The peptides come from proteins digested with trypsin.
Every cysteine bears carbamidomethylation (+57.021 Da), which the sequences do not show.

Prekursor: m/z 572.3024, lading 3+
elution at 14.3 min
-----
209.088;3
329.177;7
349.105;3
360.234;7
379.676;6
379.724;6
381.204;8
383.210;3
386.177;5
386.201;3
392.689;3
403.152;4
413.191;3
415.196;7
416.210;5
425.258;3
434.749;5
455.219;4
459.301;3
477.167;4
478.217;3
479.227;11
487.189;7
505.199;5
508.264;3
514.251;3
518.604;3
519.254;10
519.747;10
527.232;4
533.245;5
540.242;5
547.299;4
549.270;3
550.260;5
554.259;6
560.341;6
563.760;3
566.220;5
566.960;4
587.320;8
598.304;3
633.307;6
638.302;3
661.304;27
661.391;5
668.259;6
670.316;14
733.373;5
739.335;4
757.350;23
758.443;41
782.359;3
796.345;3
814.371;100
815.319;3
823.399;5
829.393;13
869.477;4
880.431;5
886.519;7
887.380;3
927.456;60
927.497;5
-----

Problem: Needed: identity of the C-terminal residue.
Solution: R, arginine.

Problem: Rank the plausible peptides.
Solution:
1) FTHFQPAQPTTVGKR 99%

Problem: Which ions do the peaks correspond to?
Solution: y3 (360.234) | b6 2+ (379.676) | y7 2+ (379.724) | b3 (386.177) | internal HFQ (413.191) | b7 2+ (415.196) | y8-H2O 2+ (434.749) | y4 (459.301) | b8 2+ (479.227) | b9-NH3 2+ (519.254) | b4 (533.245) | y5 (560.341) | a5 (633.307) | b5 (661.304) | y6 (661.391) | y7 (758.443) | b7 (829.393) | y8-NH3 (869.477) | y8 (886.519)

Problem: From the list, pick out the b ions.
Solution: b3, b4, b5, b6, b7 and b8.